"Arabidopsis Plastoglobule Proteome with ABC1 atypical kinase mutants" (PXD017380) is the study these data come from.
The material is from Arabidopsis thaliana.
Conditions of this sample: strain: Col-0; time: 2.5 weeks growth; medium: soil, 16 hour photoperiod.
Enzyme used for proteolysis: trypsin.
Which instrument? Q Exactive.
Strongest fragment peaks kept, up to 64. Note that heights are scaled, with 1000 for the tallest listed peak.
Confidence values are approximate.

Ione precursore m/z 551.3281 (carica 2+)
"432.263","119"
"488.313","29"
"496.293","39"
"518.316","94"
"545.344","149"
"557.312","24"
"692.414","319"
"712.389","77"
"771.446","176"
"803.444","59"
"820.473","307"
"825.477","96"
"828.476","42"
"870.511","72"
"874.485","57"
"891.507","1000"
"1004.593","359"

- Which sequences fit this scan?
  PLAQFISVAR (99%)

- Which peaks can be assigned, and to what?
    891.507 y8
  1004.593 y9
  692.414 y6
  820.473 y7
  545.344 y5
  432.263 y4
  803.444 y7-NH3
  874.485 y8-NH3
  557.312 b5

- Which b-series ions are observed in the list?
  b5.